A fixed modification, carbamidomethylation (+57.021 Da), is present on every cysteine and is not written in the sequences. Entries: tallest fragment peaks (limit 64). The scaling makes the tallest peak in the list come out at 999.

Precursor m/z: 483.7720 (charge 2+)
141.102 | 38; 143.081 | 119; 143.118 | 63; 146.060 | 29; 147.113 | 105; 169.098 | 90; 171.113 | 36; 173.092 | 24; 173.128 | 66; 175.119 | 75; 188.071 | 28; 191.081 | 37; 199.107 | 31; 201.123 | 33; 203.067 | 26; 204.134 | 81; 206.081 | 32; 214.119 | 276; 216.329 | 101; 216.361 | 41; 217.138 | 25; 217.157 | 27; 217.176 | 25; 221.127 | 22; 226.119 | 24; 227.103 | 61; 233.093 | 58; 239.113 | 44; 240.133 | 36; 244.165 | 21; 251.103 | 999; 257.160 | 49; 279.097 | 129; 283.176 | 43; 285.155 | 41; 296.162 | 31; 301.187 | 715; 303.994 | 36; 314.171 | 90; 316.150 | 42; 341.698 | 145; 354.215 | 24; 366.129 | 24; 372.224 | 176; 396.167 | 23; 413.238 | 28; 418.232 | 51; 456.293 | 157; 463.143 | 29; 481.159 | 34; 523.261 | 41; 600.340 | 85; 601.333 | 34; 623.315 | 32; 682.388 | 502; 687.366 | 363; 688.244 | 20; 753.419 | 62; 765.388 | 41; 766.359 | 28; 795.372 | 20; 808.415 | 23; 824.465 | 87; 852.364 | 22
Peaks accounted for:
y1 +R: 175.119
y4 +PLA: 456.293
y6 +PE: 682.388
y6++: 341.698
y7 +A: 753.419
y8 +A: 824.465
b2 +AA: 143.081
b3 +A: 214.119
b4 +A: 285.155
a4: 257.160
int AAP: 240.133
Peptide: AAAAPEPLAR
How sure: secure, 99%
Lower-ranked matches: none found
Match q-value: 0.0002 | Protein: Dual specificity phosphatase 28 (DUSP28, A0AAA9SJS6) | Species: Bos taurus | Neutral mass: 965.529 Da | Residues whose order the peaks leave open: P5-E6, P7-A9

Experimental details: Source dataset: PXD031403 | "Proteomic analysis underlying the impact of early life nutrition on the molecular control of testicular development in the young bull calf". The analysed material came from Bos taurus. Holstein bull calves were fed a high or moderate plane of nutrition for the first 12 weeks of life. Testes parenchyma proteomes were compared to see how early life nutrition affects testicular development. Conditions of this sample: material: testes parenchyma. The digest was prepared with trypsin. Instrument used: Q Exactive. Fragmentation used: HCD.